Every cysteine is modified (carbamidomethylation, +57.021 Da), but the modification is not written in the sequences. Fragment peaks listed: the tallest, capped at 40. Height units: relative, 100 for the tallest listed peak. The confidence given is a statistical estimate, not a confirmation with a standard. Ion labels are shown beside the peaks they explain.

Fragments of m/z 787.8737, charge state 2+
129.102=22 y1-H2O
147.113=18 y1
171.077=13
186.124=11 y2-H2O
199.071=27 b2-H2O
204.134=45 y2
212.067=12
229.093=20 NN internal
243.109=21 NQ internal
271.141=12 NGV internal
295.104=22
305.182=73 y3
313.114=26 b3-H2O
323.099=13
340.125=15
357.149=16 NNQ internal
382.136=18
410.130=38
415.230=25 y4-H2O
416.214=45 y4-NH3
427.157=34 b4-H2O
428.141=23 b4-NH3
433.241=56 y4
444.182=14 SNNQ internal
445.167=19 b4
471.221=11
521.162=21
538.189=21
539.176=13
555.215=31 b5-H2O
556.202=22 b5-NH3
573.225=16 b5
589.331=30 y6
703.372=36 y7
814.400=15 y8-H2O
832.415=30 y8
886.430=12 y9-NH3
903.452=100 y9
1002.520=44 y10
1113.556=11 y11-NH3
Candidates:
* ESNNQVAENGVQTGK, confident
Modified residues: none
Elemental formula: C62H103N21O27
Measured neutral mass: 1573.733 Da

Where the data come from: Species listed for the study: Spodoptera frugiperda and Trichoplusia ni. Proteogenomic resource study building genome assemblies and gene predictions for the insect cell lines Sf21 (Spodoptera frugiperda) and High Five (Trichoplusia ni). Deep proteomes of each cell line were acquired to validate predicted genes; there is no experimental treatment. Experimental condition: strain: Sf21; material: cells; extract: tryptic peptides, high pH reversed-phase prefractionated; method: MaxQuant Andromeda peak list, HCD FTMS. The protease here was trypsin. Charge deconvolution was applied to those fragments whose charge was readable.